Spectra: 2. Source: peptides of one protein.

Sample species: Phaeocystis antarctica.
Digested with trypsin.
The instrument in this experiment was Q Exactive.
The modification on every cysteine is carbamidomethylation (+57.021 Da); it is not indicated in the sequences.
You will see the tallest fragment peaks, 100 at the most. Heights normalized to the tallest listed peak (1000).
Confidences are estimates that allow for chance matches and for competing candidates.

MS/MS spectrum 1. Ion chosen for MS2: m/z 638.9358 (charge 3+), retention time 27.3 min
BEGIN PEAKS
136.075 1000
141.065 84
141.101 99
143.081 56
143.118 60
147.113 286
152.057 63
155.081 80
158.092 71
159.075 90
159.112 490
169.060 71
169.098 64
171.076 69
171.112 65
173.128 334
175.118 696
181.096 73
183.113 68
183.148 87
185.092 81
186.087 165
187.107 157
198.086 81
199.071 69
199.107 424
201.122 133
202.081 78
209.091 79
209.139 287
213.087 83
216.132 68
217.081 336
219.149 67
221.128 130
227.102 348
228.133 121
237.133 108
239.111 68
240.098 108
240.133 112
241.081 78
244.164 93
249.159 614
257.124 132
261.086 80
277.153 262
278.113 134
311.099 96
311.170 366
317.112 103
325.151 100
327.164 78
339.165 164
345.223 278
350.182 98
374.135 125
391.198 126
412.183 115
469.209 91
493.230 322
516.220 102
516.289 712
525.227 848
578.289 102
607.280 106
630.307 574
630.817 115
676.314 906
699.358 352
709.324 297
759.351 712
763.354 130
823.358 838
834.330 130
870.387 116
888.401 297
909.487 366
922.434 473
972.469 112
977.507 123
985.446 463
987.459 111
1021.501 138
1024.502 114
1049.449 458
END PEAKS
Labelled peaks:
175.12: y1 +R
345.22: y3 +GI
516.29: y5 +GN
676.31: y6 +C
823.36: y7 +M(ox)
412.18: y7++
1049.45: y9 +PE
525.23: y9++
277.15: b2 +IY
391.20: b3 +N
158.09: y1-NH3
759.35: y7-CH4SO
888.40: y8-CH4SO
985.45: y9-CH4SO
493.23: y9-CH4SO++
516.22: y9-H2O++
249.16: a2
374.14: int. PEM(ox)
136.08: Y immonium
Assignment: IYNSDGSEPEM(ox)CGNGIR
Estimated confidence: confident, 99%

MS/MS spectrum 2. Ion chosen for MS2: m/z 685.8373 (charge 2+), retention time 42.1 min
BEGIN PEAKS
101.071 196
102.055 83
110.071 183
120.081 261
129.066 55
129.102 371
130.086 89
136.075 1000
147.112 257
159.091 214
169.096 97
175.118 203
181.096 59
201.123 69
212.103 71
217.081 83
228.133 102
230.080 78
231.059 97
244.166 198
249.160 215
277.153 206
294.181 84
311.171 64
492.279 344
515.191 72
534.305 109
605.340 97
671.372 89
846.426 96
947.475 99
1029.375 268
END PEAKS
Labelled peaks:
147.11: y1 +K
294.18: y2 +F
492.28: y4 +PT
846.43: y8
947.48: y9 +T
277.15: b2 +IY
129.10: y1-H2O
130.09: y1-NH3
249.16: a2
169.10: int. PA
102.06: E immonium
120.08: F immonium
136.08: Y immonium
Assignment: IYM(ox)TGPAEPTFK
Estimated confidence: confident, 99%

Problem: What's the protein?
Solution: diaminopimelate epimerase (PANT1444_LOCUS12399, A0A7S0ETS4).

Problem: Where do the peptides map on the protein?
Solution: IYNSDGSEPEMCGNGIR (82-98), IYMTGPAEPTFK (286-297).

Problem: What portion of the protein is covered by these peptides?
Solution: The sequence coverage is 29 of 303 residues, equal to 10%.